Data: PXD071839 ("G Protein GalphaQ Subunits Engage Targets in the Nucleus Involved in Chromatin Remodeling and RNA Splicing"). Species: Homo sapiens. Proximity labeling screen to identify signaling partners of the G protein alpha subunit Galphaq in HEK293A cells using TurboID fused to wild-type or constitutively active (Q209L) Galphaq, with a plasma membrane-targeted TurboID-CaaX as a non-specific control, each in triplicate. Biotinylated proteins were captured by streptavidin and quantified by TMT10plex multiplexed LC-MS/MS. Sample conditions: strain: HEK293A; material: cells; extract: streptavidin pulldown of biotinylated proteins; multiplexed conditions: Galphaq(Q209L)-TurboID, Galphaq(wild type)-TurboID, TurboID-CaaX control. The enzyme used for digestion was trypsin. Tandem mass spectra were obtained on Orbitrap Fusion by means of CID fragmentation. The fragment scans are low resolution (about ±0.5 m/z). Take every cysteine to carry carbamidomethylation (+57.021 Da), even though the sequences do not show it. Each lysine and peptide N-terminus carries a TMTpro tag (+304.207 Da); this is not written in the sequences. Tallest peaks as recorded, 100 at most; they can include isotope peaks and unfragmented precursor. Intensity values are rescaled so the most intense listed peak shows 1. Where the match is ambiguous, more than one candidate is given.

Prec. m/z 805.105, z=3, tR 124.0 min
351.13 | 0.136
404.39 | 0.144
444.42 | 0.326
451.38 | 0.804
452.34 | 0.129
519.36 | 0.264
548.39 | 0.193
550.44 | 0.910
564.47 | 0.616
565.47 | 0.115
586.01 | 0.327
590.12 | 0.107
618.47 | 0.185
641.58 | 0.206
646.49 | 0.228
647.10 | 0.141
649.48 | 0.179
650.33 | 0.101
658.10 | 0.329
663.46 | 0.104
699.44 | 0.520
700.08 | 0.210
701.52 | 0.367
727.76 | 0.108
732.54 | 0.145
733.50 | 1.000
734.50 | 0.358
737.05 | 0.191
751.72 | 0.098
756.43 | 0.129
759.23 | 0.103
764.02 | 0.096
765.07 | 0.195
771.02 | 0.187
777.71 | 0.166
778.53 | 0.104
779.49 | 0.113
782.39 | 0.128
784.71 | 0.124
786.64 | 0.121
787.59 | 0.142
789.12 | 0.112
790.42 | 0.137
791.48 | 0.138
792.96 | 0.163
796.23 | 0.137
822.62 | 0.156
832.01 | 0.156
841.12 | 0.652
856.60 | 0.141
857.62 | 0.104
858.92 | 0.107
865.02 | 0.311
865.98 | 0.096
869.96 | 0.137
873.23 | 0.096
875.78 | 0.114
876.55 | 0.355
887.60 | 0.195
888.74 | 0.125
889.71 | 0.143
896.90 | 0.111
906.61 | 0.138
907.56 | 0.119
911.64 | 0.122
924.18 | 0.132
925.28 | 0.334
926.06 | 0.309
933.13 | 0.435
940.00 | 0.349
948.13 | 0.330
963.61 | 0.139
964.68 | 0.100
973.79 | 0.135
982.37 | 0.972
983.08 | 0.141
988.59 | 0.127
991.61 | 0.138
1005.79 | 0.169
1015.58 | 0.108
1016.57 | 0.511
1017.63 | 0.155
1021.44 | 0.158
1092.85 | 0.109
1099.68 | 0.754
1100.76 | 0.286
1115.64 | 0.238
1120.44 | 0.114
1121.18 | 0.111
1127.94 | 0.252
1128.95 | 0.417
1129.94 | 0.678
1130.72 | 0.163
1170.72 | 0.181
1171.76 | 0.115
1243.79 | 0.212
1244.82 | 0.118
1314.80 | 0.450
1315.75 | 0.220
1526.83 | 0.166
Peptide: VDVN(deam)APDVQAPDWHLK
Confidence: confident
PTMs: deamidation on N4 | Elemental formula: C97[13C]14H171N23[15N]4O32 | Calculated mass: 2412.2935 Da | Explained intensity: 54% | Protein: Neuroblast differentiation-associated protein AHNAK (AHNAK, Q09666) | Position in protein: 2494-2509 | Protein's organism: Homo sapiens | Order not fixed by the main ion series: A5-D7, P11-D12
Matched peaks:
404.39	b1
444.42	y4^2+
451.38	y1
452.34	y1 isotope
519.36	b2
550.44	y6^2+
564.47	y2
565.47	y2 isotope
586.01	y7^2+
618.47	b3
658.10	b10^2+
699.44	y9^2+
701.52	y3
733.50	b4
734.50	b4 isotope
764.02	b12^2+
841.12	y12^2+
887.60	y4
888.74	y4 isotope
925.28	b14^2+
948.13	y14^2+
982.37	b15^2+
988.59	a7
1005.79	y15^2+
1016.57	b7
1017.63	b7 isotope
1099.68	y6
1100.76	y6 isotope
1115.64	b8
1170.72	y7
1171.76	y7 isotope
1243.79	b9
1244.82	b9 isotope
1314.80	b10
1315.75	b10 isotope
1526.83	b12